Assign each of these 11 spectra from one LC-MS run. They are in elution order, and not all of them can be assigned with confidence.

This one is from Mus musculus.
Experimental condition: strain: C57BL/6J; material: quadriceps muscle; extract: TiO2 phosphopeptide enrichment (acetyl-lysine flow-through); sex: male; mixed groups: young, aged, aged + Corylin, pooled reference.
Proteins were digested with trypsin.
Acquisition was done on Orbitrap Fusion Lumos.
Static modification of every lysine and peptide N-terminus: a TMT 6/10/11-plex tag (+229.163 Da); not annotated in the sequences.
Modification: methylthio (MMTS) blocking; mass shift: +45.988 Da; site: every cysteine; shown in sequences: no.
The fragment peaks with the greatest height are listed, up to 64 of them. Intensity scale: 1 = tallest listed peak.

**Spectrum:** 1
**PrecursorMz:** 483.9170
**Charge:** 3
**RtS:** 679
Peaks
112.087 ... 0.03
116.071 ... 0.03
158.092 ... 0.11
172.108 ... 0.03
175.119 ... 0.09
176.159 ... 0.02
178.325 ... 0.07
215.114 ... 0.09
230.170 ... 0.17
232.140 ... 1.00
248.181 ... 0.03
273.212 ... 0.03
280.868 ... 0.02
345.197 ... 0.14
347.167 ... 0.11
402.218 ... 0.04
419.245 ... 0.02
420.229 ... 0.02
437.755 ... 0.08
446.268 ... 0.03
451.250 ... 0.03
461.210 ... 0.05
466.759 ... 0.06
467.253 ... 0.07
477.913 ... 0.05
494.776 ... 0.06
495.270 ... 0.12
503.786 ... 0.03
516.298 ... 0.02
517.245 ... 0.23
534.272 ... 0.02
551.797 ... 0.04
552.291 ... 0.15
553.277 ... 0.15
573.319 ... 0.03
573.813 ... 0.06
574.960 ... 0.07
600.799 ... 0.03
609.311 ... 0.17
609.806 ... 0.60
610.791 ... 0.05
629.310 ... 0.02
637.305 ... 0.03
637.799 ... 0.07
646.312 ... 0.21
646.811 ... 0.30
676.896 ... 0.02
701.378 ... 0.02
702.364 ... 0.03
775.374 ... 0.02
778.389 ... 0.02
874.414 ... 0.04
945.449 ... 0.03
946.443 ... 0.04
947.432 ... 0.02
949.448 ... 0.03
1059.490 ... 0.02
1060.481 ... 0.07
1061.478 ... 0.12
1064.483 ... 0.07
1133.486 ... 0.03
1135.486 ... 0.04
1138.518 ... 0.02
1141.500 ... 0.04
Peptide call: DGDKN[Deamidated]NDGR (prob. 90%); DGDKNN[Deamidated]DGR (prob. 5%)
The peaks do not settle the modification site.
Monoisotopic mass: 1448.7261 Da
Annotated peaks for the first candidate: 175.119 y1; 232.140 y2; 347.167 y3; 461.210 y4; 467.253 y6²⁺; 553.277 y8²⁺; 345.197 b1; 402.218 b2; 517.245 b3; 437.755 b4²⁺; 495.270 b5²⁺; 552.291 b6²⁺; 609.806 b7²⁺; 158.092 y1-NH3; 215.114 y2-NH3; 600.799 b7-H2O²⁺; 629.310 b8-H2O²⁺; 477.913 precursor-H2O³⁺; 702.364 internal DKN[Deamidated]N; 112.087 imm R-NH3; 230.170 cleaved tag

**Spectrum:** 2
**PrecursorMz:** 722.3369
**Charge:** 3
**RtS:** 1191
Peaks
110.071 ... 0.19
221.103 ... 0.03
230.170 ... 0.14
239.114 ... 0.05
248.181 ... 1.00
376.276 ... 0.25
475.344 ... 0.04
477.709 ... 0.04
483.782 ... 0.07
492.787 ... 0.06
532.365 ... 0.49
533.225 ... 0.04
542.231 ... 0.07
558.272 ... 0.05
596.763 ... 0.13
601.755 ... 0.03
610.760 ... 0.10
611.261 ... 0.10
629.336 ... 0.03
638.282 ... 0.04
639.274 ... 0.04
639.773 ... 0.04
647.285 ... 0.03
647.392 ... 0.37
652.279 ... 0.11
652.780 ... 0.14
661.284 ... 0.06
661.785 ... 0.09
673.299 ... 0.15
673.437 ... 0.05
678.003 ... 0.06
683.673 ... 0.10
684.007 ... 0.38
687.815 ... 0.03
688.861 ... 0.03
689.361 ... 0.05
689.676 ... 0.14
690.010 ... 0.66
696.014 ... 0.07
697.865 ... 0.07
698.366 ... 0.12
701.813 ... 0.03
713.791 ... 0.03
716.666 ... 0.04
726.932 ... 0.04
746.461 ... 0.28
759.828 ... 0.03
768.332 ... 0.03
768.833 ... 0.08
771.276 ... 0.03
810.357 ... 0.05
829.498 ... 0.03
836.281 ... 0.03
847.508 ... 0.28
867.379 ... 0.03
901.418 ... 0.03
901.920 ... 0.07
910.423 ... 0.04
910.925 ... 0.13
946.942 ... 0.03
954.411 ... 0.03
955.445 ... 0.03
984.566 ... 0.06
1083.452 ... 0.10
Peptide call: GSS[Phospho]DDHGSEHTVDGVK (prob. 60%); GS[Phospho]SDDHGSEHTVDGVK (prob. 40%)
The peaks do not settle the modification site.
Annotated peaks for the first candidate: 376.276 y1; 475.344 y2; 532.365 y3; 647.392 y4; 746.461 y5; 847.508 y6; 984.566 y7; 492.787 y7²⁺; 629.336 y10²⁺; 697.865 y11²⁺; 771.276 b5; 829.498 y6-H2O; 483.782 y7-H2O²⁺; 688.861 y11-H2O²⁺; 558.272 b4-H3PO4; 673.299 b5-H3PO4; 810.357 b6-H3PO4; 867.379 b7-H3PO4; 954.411 b8-H3PO4; 477.709 b8-H3PO4²⁺; 1083.452 b9-H3PO4; 542.231 b9-H3PO4²⁺; 610.760 b10-H3PO4²⁺; 661.284 b11-H3PO4²⁺; 768.332 b13-H3PO4²⁺; 689.676 precursor-H3PO4³⁺; 716.666 precursor-NH3³⁺; 221.103 internal HT-H2O; 239.114 internal HT; 110.071 imm H; 230.170 cleaved tag; 611.261 b10-H3PO4²⁺ 13C; 661.785 b11-H3PO4²⁺ 13C

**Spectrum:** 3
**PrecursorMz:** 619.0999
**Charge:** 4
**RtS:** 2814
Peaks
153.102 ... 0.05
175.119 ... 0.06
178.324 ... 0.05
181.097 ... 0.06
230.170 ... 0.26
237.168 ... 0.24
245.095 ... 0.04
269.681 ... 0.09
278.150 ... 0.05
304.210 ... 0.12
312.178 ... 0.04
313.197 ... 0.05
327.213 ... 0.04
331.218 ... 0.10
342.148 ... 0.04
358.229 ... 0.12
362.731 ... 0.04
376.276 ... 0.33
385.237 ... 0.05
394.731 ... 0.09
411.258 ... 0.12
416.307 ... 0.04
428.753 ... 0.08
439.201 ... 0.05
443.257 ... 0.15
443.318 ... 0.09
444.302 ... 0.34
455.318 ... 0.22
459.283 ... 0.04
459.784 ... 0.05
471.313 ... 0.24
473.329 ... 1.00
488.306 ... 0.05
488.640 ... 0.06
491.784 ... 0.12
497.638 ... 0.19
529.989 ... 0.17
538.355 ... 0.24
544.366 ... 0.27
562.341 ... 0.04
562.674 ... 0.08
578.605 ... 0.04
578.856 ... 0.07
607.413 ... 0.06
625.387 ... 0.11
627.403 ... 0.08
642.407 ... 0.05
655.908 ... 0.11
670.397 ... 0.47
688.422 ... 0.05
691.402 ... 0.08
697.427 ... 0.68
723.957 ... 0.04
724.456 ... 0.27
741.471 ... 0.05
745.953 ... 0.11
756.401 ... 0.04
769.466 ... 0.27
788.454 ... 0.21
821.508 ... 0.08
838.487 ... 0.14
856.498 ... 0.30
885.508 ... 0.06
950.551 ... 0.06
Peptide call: TLPQ[Deamidated]VS[Phospho]PKTPPPM[Oxidation]APK (prob. 90%)
Monoisotopic mass: 2472.3672 Da
Annotated peaks: 376.276 y1; 473.329 y2; 237.168 y2²⁺; 544.366 y3; 691.402 y4; 788.454 y5; 394.731 y5²⁺; 885.508 y6; 443.257 y6²⁺; 491.784 y7²⁺; 331.218 b1; 444.302 b2; 670.397 b4; 769.466 b5; 455.318 y2-H2O; 627.403 y4-CH4SO; 724.456 y5-CH4SO; 362.731 y5-CH4SO²⁺; 821.508 y6-CH4SO; 411.258 y6-CH4SO²⁺; 459.784 y7-CH4SO²⁺; 838.487 b6-H3PO4; 697.427 b9-H3PO4²⁺; 745.953 b10-H3PO4²⁺; 416.307 a2; 642.407 a4; 741.471 a5; 245.095 internal PM[Oxidation]; 342.148 internal PPM[Oxidation]; 439.201 internal PPPM[Oxidation]; 230.170 cleaved tag

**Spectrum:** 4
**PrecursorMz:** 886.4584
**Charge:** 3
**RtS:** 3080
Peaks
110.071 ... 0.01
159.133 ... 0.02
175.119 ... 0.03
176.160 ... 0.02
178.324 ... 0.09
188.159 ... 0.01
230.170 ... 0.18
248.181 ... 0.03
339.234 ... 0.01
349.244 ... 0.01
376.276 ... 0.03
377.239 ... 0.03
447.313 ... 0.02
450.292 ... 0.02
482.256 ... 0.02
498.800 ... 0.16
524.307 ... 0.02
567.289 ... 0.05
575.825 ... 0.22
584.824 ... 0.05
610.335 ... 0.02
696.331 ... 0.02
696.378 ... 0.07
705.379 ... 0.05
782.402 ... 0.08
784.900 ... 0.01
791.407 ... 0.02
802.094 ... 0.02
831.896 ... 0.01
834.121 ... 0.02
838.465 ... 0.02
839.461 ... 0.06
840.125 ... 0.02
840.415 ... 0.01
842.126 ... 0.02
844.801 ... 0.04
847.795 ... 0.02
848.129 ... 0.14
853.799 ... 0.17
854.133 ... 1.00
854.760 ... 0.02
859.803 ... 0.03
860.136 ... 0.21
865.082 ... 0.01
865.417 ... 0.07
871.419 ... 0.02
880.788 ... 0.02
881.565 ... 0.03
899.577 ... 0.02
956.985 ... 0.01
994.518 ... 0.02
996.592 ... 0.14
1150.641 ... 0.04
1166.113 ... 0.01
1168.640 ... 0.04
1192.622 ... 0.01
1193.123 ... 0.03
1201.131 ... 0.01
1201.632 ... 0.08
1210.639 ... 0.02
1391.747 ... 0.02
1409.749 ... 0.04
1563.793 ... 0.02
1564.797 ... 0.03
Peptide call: FFKN[Deamidated]GDT[Phospho]ASPKEYTAGR (prob. 90%)
Monoisotopic mass: 2656.3507 Da
Annotated peaks: 175.119 y1; 567.289 y5; 696.331 y6; 1150.641 y8; 575.825 y8²⁺; 377.239 b1; 524.307 b2; 881.565 b3; 996.592 b4; 498.800 b4²⁺; 1168.640 b6; 584.824 b6²⁺; 610.335 y9-H2O²⁺; 1391.747 y11-H3PO4; 696.378 y11-H3PO4²⁺; 1563.793 y13-H3PO4; 782.402 y13-H3PO4²⁺; 1409.749 b9-H3PO4; 705.379 b9-H3PO4²⁺; 349.244 a1; 853.799 precursor-H3PO4³⁺; 880.788 precursor-NH3³⁺; 230.170 cleaved tag; 1564.797 y13-H3PO4 13C

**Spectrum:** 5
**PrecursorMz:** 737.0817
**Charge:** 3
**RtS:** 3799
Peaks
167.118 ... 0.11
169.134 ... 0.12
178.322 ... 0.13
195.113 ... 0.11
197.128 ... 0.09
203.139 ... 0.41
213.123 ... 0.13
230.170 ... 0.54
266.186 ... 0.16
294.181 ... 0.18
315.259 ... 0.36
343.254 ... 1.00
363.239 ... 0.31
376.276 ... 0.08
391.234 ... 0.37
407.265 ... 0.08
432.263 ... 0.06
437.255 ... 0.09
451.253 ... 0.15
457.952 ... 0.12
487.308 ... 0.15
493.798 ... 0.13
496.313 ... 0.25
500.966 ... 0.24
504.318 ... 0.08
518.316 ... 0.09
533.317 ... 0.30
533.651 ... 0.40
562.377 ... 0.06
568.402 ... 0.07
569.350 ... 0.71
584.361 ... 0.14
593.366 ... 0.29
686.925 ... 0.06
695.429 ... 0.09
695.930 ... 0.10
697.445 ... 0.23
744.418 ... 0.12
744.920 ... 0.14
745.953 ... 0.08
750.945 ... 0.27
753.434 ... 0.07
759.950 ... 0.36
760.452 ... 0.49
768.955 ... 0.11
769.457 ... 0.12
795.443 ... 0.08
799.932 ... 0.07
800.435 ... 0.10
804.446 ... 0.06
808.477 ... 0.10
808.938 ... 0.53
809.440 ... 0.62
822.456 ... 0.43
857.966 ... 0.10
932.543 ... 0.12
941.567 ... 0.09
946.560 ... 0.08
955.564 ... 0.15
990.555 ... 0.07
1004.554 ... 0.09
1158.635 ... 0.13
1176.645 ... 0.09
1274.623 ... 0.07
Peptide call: IPEPSS[Phospho]PIKEPPPVLA (prob. 95%)
Monoisotopic mass: 2208.2213 Da
Annotated peaks: 203.139 y2; 496.313 y5; 593.366 y6; 343.254 b1; 569.350 b3; 753.434 b5; 744.418 b9²⁺; 808.938 b10²⁺; 822.456 b6-H3PO4; 695.429 b9-H3PO4²⁺; 759.950 b10-H3PO4²⁺; 799.932 b10-H2O²⁺; 808.477 b11-H3PO4²⁺; 315.259 a1; 294.181 internal PPV; 391.234 internal PPPV; 407.265 internal PPVL; 504.318 internal PPPVL; 568.402 internal PIK; 584.361 internal KEP; 697.445 internal PIKE; 230.170 cleaved tag; 695.930 b9-H3PO4²⁺ 13C; 744.920 b9²⁺ 13C; 760.452 b10-H3PO4²⁺ 13C; 800.435 b10-H2O²⁺ 13C; 809.440 b10²⁺ 13C

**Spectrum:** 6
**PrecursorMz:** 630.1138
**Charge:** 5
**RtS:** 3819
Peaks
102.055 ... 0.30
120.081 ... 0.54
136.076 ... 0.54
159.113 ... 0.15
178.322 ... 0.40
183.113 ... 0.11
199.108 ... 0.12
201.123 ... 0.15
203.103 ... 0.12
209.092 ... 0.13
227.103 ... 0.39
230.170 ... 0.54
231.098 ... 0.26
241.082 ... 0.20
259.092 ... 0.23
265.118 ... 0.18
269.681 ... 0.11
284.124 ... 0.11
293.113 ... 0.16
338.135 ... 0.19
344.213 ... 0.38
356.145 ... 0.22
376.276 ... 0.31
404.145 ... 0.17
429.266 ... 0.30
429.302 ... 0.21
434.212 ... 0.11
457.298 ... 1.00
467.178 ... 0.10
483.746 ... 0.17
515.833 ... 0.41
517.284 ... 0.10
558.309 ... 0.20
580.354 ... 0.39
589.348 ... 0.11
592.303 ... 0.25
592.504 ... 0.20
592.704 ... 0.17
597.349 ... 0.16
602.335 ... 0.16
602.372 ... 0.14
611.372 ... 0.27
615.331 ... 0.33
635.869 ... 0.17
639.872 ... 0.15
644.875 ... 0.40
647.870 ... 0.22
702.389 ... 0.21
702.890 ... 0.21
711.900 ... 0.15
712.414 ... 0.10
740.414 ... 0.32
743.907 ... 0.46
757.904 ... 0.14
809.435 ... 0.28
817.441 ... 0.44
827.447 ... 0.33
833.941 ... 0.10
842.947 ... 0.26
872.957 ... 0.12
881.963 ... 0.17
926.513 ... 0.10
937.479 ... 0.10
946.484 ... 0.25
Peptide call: NIPGESVTEEQ[Deamidated]FT[Phospho]DEEGNLITRK at M+1 (prob. 75%); NIPGESVTEEQFT[Phospho]DEEGNLITRK at M+2 (prob. 15%)
Deamidation and a 13C precursor both add about 1 Da.
Annotated peaks for the first candidate: 376.276 y1; 515.833 y7²⁺; 580.354 y8²⁺; 644.875 y9²⁺; 702.389 y10²⁺; 344.213 b1; 457.298 b2; 611.372 b4; 740.414 b5; 827.447 b6; 926.513 b7; 635.869 y9-H2O²⁺; 743.907 y11-H3PO4²⁺; 817.441 y12-H3PO4²⁺; 881.963 y13-H3PO4²⁺; 946.484 y14-H3PO4²⁺; 809.435 b6-H2O; 429.302 a2; 183.113 internal VT-H2O; 201.123 internal VT; 203.103 internal TE-CO; 231.098 internal TE; 241.082 internal EE-H2O; 259.092 internal EE; 284.124 internal PGE; 102.055 imm E; 120.081 imm F; 230.170 cleaved tag; 702.890 y10²⁺ 13C

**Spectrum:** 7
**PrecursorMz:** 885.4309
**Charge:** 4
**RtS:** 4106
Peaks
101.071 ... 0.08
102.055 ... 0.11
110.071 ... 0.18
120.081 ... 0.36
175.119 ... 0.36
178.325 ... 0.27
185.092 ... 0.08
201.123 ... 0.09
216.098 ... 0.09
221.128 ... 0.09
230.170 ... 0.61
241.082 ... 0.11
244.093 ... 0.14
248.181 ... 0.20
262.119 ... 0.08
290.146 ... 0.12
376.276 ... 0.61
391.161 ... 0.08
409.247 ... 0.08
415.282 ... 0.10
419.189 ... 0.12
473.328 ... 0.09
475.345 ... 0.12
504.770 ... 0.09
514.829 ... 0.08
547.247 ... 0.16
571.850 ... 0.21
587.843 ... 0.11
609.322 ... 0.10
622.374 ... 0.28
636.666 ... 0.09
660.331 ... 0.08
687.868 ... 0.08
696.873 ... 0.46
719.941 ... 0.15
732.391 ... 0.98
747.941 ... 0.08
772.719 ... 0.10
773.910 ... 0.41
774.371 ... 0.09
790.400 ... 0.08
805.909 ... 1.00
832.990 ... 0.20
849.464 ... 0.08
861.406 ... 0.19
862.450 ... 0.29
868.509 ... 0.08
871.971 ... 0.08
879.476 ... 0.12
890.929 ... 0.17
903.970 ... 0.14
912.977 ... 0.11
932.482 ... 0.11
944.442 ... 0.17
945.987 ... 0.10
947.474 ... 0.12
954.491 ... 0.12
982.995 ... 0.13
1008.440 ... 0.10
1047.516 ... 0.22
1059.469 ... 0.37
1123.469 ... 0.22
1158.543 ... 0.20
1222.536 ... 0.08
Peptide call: LKEAQNTCAM[Oxidation]LTTFNEVDMSNIQEMR at M+1 (prob. 90%); LKEAQNTCAM[Oxidation]LTTFN[Deamidated]EVDMSNIQEMR (prob. 5%)
Deamidation and a 13C precursor both add about 1 Da.
Monoisotopic mass: 3536.6847 Da
Annotated peaks for the first candidate: 175.119 y1; 415.282 b3²⁺; 514.829 b5²⁺; 571.850 b6²⁺; 622.374 b7²⁺; 696.873 b8²⁺; 732.391 b9²⁺; 805.909 b10²⁺; 862.450 b11²⁺; 912.977 b12²⁺; 687.868 b8-H2O²⁺; 903.970 b12-H2O²⁺; 954.491 b13-H2O²⁺; 216.098 internal NT; 244.093 internal NE; 262.119 internal FN; 391.161 internal FNE; 101.071 imm Q; 102.055 imm E; 120.081 imm F; 230.170 cleaved tag

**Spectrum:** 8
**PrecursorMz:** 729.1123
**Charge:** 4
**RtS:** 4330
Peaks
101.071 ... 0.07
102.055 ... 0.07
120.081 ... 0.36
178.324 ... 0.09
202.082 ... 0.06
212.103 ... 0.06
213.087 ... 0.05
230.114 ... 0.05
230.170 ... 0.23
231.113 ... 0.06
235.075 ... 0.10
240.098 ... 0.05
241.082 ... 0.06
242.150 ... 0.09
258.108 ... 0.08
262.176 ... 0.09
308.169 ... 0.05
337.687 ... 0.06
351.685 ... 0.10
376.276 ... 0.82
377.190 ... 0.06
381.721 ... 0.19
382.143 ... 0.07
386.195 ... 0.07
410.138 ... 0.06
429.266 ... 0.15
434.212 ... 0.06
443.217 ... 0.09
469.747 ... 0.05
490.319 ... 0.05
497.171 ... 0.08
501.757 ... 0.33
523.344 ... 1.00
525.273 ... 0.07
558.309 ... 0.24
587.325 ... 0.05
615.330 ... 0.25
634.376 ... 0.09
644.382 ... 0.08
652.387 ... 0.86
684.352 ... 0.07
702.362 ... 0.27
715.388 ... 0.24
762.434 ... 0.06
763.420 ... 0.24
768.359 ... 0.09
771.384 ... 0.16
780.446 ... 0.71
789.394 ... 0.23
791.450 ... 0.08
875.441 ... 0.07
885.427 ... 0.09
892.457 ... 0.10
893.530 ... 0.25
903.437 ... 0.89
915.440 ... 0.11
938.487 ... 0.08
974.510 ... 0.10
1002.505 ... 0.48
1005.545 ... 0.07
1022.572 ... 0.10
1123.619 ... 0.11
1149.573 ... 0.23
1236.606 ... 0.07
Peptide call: QESEQGPCRRHM[Oxidation]EASLQEFK at M+3 (prob. 75%)
Annotated peaks: 376.276 y1; 523.344 y2; 262.176 y2²⁺; 652.387 y3; 780.446 y4; 893.530 y5; 634.376 y3-H2O; 762.434 y4-H2O; 763.420 y4-NH3; 381.721 y4-H2O²⁺; 230.114 internal EQ-CO; 240.098 internal EQ-H2O; 242.150 internal LQ; 258.108 internal EQ; 101.071 imm Q; 102.055 imm E; 120.081 imm F; 230.170 cleaved tag

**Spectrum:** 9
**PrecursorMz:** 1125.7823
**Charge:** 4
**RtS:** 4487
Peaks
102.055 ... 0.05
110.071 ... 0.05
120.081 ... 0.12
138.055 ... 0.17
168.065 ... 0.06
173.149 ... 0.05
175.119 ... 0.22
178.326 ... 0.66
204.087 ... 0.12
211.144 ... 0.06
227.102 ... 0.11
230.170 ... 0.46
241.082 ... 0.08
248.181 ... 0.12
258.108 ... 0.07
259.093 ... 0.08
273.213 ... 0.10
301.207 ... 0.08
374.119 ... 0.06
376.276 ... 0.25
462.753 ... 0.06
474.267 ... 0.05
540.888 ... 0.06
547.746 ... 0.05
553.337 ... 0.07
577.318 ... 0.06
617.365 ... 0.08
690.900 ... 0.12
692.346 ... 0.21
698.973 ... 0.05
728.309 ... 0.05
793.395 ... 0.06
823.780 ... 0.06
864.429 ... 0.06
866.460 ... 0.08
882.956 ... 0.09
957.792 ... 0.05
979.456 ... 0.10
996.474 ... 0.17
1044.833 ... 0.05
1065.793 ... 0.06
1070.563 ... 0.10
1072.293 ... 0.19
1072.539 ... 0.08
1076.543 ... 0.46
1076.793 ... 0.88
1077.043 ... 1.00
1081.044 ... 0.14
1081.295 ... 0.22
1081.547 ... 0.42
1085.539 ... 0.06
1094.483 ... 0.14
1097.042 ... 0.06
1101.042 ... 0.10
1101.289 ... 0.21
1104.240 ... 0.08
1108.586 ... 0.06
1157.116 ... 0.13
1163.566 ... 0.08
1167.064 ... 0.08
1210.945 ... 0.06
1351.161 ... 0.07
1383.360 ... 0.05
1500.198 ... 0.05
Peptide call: AFEDTADDAGELIEERPPFPAATAPLAQPERGS[Phospho]LGS[Phospho]LDR at M+1 (prob. 50%); AFEDTADDAGELIEERPPFPAAT[Phospho]APLAQPERGSLGS[Phospho]LDR at M+1 (prob. 20%); AFEDTADDAGELIEERPPFPAAT[Phospho]APLAQPERGS[Phospho]LGSLDR at M+1 (prob. 15%)
The peaks do not settle the modification site.
Annotated peaks for the first candidate: 175.119 y1; 301.207 b1; 577.318 b3; 692.346 b4; 793.395 b5; 864.429 b6; 979.456 b7; 1094.483 b8; 996.474 b16²⁺; 1167.064 b19²⁺; 273.213 a1; 1101.042 precursor-H3PO4⁴⁺; 102.055 imm E; 120.081 imm F; 230.170 cleaved tag; 1101.289 precursor-H3PO4⁴⁺ 13C

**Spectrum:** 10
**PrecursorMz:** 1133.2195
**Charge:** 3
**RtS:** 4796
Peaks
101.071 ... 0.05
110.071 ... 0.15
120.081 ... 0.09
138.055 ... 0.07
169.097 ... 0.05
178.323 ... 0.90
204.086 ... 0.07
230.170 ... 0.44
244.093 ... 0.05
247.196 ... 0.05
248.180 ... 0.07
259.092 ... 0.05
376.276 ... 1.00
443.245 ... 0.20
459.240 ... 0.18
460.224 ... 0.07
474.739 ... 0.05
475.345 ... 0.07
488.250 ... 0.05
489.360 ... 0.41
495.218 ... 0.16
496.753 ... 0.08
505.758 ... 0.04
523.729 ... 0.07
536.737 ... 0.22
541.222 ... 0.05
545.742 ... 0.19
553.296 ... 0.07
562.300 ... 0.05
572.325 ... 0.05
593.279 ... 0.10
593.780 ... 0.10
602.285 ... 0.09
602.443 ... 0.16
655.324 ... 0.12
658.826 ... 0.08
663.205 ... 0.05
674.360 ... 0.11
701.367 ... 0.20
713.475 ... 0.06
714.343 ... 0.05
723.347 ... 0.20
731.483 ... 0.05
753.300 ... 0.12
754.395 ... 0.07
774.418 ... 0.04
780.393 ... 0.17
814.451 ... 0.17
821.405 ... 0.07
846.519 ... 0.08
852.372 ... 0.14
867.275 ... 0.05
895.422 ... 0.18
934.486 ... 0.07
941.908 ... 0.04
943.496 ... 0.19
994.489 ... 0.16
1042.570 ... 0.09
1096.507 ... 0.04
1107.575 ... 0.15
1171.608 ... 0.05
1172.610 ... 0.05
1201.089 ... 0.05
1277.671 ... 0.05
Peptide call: GSS[Phospho]PDVHTLLEITEESDAVLVDKSDSD at M+1 (prob. 80%); GS[Phospho]SPDVHTLLEITEESDAVLVDKSDSD at M+1 (prob. 15%)
The peaks do not settle the modification site.
Annotated peaks for the first candidate: 780.393 y5; 895.422 y6; 994.489 y7; 1107.575 y8; 1277.671 y10; 541.222 b3; 753.300 b5; 852.372 b6; 495.218 b7²⁺; 545.742 b8²⁺; 602.285 b9²⁺; 658.826 b10²⁺; 723.347 b11²⁺; 443.245 b3-H3PO4; 655.324 b5-H3PO4; 754.395 b6-H3PO4; 496.753 b8-H3PO4²⁺; 536.737 b8-H2O²⁺; 553.296 b9-H3PO4²⁺; 593.279 b9-H2O²⁺; 674.360 b11-H3PO4²⁺; 714.343 b11-H2O²⁺; 821.405 b13-H2O²⁺; 110.071 imm H; 230.170 cleaved tag; 593.780 b9-H2O²⁺ 13C

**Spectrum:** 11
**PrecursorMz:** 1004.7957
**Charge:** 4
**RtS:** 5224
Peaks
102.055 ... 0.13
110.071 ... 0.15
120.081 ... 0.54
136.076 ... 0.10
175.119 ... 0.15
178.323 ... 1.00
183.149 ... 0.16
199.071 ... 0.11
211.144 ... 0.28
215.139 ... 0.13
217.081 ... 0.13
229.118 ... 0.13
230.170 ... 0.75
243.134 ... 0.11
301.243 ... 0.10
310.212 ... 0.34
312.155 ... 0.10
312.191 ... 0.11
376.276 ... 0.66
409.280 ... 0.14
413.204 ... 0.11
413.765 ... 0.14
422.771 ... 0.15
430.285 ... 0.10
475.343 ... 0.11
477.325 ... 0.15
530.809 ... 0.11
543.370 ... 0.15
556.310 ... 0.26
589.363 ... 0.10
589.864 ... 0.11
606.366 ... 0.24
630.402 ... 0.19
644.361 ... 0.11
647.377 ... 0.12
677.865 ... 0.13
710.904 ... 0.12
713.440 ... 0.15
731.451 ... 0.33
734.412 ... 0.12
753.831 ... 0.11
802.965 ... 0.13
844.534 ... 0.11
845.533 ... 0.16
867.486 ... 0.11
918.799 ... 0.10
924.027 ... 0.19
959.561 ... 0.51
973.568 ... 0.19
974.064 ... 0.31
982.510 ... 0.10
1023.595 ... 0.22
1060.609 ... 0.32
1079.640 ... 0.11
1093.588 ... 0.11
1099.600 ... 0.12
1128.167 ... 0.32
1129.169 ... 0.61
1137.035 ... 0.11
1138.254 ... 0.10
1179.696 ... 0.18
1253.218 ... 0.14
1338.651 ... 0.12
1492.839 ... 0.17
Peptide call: VTLSTLDTCESSFTPLVVIELAQDVKDETK at M+1 (prob. 99%)
Monoisotopic mass: 4014.1401 Da
Annotated peaks: 376.276 y1; 477.325 y2; 606.366 y3; 589.363 y6²⁺; 710.904 y8²⁺; 802.965 y10²⁺; 867.486 y11²⁺; 924.027 y12²⁺; 973.568 y13²⁺; 1079.640 y15²⁺; 1128.167 y16²⁺; 430.285 b2; 543.370 b3; 630.402 b4; 731.451 b5; 844.534 b6; 959.561 b7; 1060.609 b8; 1338.651 b10; 713.440 b5-H2O; 301.243 a1; 310.212 internal PLV; 312.191 internal TPL; 409.280 internal PLVV; 102.055 imm E; 120.081 imm F; 230.170 cleaved tag; 589.864 y6²⁺ 13C; 845.533 b6 13C; 974.064 y13²⁺ 13C